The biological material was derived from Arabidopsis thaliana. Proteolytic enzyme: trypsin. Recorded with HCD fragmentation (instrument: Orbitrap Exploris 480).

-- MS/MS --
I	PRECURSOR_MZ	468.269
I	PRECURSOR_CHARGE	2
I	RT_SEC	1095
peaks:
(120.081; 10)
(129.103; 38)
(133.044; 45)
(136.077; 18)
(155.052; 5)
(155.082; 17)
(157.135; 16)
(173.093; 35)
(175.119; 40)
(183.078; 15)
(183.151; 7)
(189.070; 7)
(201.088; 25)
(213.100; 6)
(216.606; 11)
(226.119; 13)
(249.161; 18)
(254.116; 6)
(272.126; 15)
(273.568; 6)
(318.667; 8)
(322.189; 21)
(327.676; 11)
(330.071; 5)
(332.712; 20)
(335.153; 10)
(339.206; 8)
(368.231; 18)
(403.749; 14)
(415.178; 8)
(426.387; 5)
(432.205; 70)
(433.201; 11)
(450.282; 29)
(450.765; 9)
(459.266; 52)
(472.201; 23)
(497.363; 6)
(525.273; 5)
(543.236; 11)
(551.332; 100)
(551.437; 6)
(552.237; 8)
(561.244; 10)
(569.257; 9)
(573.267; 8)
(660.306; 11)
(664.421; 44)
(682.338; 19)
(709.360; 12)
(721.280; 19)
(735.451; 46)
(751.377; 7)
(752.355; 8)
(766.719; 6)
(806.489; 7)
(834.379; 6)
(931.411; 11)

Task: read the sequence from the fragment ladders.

Precursor neutral mass is 934.523 Da (m/z 468.269, charge state 2+).

y-ion series, C-terminus onward, starting at 19.018 (water plus a proton):
y1 175.119: +156.101 = R
y2 322.189: +147.070 = F
y3 450.282: +128.093 = K
y4 551.332: +101.050 = T
y5 664.421: +113.089 = L/I
y6 735.451: +71.030 = A
y7 806.489: +71.038 = A
Last y -> MH+ (whole peptide): 129.04 = E

With a proton (1.007) as the starting point, the b ladder from the N-terminus reads:
b2 201.088: +200.081 = a mass that would fit A + E
b3 272.126: +71.038 = A

Spectrum assigned to EAALTKFR (calc. 934.524 Da). Telling L from I takes more than these masses.

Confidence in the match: 0.99
Fragment matches:
120.081  immonium F
173.093  a2
175.119  y1
183.078  b2-H2O
201.088  b2
254.116  b3-H2O
272.126  b3
322.189  y2
332.712  y5²⁺
368.231  y6²⁺
403.749  y7²⁺
450.282  y3
459.266  precursor-H2O²⁺
551.332  y4
664.421  y5
735.451  y6
806.489  y7